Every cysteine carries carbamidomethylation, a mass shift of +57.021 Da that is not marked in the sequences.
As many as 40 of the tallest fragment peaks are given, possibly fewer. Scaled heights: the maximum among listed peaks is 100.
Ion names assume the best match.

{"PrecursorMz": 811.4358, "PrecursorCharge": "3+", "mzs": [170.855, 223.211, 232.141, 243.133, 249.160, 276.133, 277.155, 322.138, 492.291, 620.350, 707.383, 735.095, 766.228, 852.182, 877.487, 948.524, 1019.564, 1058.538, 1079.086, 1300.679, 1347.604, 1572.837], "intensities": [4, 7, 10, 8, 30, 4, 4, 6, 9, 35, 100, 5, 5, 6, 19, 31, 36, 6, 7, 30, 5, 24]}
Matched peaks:
mz,ion
232.141,y_2 +GR
492.291,y_4 +FI
620.350,y_6 +GA
707.383,y_7 +S
877.487,y_8 +K[+42.0106]
948.524,y_9 +A
1019.564,y_10 +A
277.155,b_2 +IY
249.160,a_2
243.133,internal-EI
276.133,internal-GAF
Top hit: IYDGIQRPLDEIAAK[+42.0106]SGAFIGR (toss-up, 40%)

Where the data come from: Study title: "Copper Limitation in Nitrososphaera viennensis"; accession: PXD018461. Sampled organism(s): Nitrososphaera viennensis EN76. Conditions of this sample: strain: EN76; material: cells; treatment: copper limitation (TETA chelator); time: 13 days; extract: TRIzol protein extract. The digestion used trypsin. Spectrometer: Q Exactive Plus. Processing: isotope clusters collapsed and converted to charge 1; other peaks left as measured.